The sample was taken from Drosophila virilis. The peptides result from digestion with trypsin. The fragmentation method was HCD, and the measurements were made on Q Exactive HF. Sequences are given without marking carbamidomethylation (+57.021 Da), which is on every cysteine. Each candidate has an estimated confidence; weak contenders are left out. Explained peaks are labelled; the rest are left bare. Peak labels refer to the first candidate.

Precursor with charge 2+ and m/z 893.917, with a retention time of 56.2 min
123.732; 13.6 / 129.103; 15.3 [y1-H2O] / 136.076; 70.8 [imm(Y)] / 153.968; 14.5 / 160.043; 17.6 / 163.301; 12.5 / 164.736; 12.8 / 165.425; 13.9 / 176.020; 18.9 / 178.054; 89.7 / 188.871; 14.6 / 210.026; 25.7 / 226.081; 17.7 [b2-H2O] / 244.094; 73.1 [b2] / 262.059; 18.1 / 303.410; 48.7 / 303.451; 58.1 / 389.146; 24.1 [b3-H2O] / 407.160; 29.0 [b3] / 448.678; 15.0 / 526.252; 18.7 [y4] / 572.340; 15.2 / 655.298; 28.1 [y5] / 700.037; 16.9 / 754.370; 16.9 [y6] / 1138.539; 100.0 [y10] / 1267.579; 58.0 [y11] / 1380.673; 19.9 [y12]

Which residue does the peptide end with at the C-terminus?
Lysine, K.

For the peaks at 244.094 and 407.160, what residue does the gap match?
It works out to 163.066, which fits tyrosine (Y) (residue mass 163.063).

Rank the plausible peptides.
ENYLEGNVNVESYEK
Confidence: 0.90

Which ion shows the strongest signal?
The ion at m/z 1138.539 is y10, corresponding to the last 10 residues (GNVNVESYEK), charge 1+.

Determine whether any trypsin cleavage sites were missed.
Count: 0.